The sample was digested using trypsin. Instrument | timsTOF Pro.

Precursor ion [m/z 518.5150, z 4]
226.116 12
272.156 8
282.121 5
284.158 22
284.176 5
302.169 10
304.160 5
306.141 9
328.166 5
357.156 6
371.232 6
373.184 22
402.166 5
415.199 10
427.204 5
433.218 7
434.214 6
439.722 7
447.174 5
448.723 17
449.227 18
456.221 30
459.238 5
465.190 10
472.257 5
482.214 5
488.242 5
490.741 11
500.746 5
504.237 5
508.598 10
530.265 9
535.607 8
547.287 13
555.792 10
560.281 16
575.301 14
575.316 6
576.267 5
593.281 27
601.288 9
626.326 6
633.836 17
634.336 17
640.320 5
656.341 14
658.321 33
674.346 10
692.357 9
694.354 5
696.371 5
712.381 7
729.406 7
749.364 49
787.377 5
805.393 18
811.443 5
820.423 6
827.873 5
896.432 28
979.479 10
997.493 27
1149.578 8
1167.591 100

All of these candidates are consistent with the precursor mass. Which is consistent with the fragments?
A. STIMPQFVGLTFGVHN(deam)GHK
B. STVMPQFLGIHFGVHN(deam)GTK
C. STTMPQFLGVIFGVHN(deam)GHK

STIMPQFVGLTFGVHN(deam)GHK (A). Matches among the b and y ions: 16 for A, 4 for B and 7 for C.

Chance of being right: 95%
Annotation: 284.158 (b3-H2O); 284.176 (y2); 302.169 (b3); 371.232 (int(VGLT)); 415.199 (b4-H2O); 433.218 (b4); 447.174 (int(HN(deam)GH)); 448.723 (y8++); 449.227 (y8++ isotope); 456.221 (y4); 472.257 (int(PQFV)); 490.741 (y9-NH3++); 530.265 (b5); 555.792 (y10++); 575.301 (y11-H2O++); 593.281 (y5); 633.836 (y12++); 634.336 (y12++ isotope); 640.320 (b6-H2O); 658.321 (b6); 692.357 (y6); 749.364 (y7); 787.377 (b7-H2O); 805.393 (b7); 896.432 (y8); 979.479 (y9-H2O); 997.493 (y9); 1149.578 (y11-H2O); 1167.591 (y11)